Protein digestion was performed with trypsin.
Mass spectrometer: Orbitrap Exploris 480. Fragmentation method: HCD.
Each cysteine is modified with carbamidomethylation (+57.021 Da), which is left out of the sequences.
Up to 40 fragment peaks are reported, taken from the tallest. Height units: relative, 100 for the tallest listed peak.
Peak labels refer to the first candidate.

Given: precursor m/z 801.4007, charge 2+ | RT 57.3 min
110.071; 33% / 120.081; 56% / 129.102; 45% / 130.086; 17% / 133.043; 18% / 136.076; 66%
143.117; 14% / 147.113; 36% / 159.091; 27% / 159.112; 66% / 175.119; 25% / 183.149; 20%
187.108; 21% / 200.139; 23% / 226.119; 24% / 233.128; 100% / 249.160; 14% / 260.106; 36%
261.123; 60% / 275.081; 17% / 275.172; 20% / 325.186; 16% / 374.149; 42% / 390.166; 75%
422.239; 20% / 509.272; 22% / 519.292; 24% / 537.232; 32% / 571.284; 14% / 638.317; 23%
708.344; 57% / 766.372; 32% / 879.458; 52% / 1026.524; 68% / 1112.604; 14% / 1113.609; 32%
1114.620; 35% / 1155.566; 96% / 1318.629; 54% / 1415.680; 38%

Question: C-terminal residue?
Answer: K, lysine.

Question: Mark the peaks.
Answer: 120.08: Imm-F, 129.10: y1-18, 130.09: y1-17, 136.08: Imm-Y, 147.11: y1, 159.11: a2, 187.11: b2, 200.14: y2-18, 233.13: PY-28 internal, 261.12: PY internal, 275.17: y3, 390.17: PYE internal, 422.24: y4, 509.27: y5, 537.23: PYEF internal, 638.32: y6, 708.34: y12^2, 766.37: y7, 879.46: y8, 1026.52: y9, 1155.57: y10, 1318.63: y11, 1415.68: y12

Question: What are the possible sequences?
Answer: SVPYEFLQESFGAK
Probability correct: 90%

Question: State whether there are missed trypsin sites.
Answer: Missed sites: 0.